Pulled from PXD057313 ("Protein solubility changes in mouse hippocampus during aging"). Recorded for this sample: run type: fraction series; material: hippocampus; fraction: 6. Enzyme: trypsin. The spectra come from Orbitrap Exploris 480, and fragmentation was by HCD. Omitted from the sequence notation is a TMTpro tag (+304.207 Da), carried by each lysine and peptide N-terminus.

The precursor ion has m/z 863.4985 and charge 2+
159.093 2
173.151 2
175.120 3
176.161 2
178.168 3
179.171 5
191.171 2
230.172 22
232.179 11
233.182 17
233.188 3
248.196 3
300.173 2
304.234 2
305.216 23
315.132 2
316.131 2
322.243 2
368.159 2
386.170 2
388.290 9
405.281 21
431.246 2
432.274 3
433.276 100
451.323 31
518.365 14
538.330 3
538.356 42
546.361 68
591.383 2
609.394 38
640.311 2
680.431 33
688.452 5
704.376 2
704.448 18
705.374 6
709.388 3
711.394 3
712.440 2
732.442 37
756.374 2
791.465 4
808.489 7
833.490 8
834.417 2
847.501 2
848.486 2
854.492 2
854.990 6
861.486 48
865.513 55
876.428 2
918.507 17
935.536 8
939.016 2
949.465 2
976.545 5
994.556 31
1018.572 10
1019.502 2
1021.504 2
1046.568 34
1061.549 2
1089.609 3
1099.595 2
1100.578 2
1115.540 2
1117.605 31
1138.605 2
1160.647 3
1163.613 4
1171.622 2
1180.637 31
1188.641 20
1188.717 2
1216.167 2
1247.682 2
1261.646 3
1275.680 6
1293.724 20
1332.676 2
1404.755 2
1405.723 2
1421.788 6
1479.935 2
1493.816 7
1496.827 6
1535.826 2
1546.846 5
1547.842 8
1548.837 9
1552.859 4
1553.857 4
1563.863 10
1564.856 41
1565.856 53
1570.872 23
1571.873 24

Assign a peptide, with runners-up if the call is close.
QLWEGQAASK, probability 99%

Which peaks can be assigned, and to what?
{"159.093": "imm W", "300.173": "int. LW", "305.216": "intact tag", "315.132": "int. EGQ", "316.131": "int. WE", "386.170": "int. EGQA", "405.281": "a1", "433.276": "b1", "451.323": "y1", "518.365": "a2", "538.356": "y2", "546.361": "b2", "591.383": "y3-H2O", "609.394": "y3", "680.431": "y4", "704.448": "a3", "732.442": "b3", "791.465": "y5-NH3", "808.489": "y5", "833.490": "a4", "847.501": "y6-H2O", "848.486": "y6-NH3", "854.492": "parent-H2O²⁺", "854.990": "parent-NH3²⁺", "861.486": "b4", "865.513": "y6", "918.507": "b5", "976.545": "y7-H2O", "994.556": "y7", "1018.572": "a6", "1046.568": "b6", "1089.609": "a7", "1099.595": "b7-H2O", "1100.578": "b7-NH3", "1117.605": "b7", "1160.647": "a8", "1163.613": "y8-NH3", "1171.622": "b8-NH3", "1180.637": "y8", "1188.641": "b8", "1247.682": "a9", "1275.680": "b9", "1293.724": "y9"}

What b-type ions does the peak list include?
b1, b2, b3, b4, b5, b6, b7, b8 and b9.